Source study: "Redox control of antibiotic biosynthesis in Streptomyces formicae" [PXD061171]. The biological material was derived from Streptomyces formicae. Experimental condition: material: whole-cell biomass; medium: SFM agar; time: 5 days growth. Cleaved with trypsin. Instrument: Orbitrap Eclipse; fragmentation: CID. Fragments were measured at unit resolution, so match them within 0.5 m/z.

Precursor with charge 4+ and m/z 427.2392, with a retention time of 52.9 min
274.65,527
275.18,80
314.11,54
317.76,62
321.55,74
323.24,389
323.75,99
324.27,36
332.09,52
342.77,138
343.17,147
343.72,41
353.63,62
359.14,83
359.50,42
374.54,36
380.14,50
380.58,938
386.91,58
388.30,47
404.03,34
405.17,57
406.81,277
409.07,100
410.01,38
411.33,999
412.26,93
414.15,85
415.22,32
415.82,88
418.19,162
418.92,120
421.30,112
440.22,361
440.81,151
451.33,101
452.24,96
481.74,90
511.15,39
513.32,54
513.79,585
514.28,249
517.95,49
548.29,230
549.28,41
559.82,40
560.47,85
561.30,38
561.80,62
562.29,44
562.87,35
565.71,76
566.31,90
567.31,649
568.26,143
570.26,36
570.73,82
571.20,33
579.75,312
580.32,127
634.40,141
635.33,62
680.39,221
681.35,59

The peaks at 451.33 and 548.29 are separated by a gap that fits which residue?
The separation is 96.96, consistent with proline (P) at residue mass 97.05.

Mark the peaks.
451.33 y1
548.29 y2
274.65 y2^2+
440.22 y5^2+
513.79 y6^2+
380.58 y7^3+
567.31 b2
680.39 b3
414.15 b4^2+
579.75 b7^2+
343.17 y3^2+ or y6^3+
568.26 b2 isotope
681.35 b3 isotope

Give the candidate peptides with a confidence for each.
[+304.2071]-FDLM[+15.9949]GHHPK[+304.2071]
Estimated confidence: 0.99

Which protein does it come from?
1,4-alpha-D-glucan glucanohydrolase (pulA, A0ABY3WQ01), residues 1373 to 1381 (other genes whose proteins hold it: 1).